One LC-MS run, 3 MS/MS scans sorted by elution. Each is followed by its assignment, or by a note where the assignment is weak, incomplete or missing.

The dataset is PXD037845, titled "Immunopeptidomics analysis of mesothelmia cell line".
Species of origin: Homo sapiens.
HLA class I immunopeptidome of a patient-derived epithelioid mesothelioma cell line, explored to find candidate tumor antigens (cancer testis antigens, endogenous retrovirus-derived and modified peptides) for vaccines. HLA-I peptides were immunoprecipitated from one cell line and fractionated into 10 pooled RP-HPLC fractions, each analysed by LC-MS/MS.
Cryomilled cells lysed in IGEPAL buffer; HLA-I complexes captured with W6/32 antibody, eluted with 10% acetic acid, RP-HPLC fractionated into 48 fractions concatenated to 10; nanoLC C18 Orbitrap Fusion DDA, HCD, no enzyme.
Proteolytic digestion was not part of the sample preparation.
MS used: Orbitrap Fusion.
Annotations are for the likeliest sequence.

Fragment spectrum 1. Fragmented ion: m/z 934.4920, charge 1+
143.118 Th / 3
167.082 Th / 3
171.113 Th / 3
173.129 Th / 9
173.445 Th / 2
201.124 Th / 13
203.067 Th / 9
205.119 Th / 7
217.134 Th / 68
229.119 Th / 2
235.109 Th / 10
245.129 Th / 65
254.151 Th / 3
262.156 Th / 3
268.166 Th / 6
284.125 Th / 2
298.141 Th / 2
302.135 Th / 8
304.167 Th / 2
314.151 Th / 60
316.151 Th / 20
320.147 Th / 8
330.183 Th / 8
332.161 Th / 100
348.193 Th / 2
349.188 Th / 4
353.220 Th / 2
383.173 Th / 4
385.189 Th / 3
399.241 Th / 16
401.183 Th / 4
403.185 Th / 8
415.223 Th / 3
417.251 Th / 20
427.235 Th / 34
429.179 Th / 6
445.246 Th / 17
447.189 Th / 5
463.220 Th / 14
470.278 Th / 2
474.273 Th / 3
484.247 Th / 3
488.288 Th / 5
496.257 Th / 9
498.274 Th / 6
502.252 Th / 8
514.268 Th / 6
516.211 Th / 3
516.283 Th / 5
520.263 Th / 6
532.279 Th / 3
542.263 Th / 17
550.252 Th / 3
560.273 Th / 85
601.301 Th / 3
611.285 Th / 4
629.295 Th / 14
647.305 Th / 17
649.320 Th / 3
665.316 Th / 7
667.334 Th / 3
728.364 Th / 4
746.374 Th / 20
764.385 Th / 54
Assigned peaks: 205.119 (y2); 320.147 (y3); 520.263 (y5); 667.334 (y6); 764.385 (y7); 171.113 (b2); 268.166 (b3); 302.135 (y3-H2O); 415.223 (y4-H2O); 502.252 (y5-H2O); 649.320 (y6-H2O); 746.374 (y7-H2O); 143.118 (a2)
First choice: AVPFSLDSV
Certainty: 90%
Runners-up: none close
Molecular formula: C43H67N9O14
Calculated mass: 933.4807 Da
Error: +4.3 ppm
Backbone bonds with an ion: 5 of 8
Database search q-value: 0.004
Species: Homo sapiens
Observed mass: 933.485 Da

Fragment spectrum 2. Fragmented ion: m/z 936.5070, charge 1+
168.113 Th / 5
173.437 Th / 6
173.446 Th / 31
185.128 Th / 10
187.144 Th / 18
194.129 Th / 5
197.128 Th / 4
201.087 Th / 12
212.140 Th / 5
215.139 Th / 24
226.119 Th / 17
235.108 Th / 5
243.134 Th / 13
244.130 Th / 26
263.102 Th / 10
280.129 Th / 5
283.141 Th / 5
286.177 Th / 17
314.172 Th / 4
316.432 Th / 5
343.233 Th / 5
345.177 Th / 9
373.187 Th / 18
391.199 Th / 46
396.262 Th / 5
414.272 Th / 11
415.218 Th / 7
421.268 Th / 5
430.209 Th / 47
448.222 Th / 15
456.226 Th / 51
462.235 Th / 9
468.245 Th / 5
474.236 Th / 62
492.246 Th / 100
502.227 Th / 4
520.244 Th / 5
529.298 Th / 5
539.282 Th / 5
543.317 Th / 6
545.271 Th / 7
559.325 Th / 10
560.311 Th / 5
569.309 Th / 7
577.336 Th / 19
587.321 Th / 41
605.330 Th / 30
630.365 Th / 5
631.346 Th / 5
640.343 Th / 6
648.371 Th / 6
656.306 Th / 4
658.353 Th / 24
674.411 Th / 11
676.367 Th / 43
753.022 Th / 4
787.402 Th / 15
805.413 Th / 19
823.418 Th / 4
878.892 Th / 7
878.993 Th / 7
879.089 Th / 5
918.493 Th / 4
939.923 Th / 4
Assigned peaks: 674.411 (y6); 263.102 (b2); 391.199 (b3); 492.246 (b4); 605.330 (b5); 676.367 (b6); 805.413 (b7); 243.134 (y2-H2O); 314.172 (y3-H2O); 474.236 (b4-H2O); 587.321 (b5-H2O); 658.353 (b6-H2O); 787.402 (b7-H2O); 235.108 (a2); 577.336 (a5); 648.371 (a6); 918.493 (precursor-H2O); 185.128 (int LA); 187.144 (int TL-CO); 197.128 (int TL-H2O); 201.087 (int AE); 215.139 (int TL); 244.130 (int DK); 286.177 (int TLA); 343.233 (int KTL); 345.177 (int DKT); 414.272 (int KTLA); 415.218 (int TLAE)
First choice: FDKTLAEL
Certainty: 95%
Runners-up: none close
Molecular formula: C43H69N9O14
Calculated mass: 935.4964 Da
Error: +3.6 ppm
Backbone bonds with an ion: 6 of 7
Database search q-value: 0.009
Species: Homo sapiens
Observed mass: 935.500 Da

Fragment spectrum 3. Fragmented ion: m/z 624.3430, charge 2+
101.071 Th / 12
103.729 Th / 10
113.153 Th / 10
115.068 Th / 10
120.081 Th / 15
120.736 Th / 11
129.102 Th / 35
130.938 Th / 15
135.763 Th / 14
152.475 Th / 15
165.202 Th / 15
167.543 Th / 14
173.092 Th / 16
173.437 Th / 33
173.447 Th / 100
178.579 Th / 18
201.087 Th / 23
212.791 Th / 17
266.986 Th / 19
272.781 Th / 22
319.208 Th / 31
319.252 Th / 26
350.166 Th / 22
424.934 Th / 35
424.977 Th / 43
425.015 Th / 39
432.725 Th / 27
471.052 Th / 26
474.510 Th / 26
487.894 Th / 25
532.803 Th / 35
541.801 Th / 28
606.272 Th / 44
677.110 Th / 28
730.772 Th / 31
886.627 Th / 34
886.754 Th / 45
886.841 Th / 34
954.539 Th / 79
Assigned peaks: nothing assigned
First choice: unknown
Observed mass: 1246.671 Da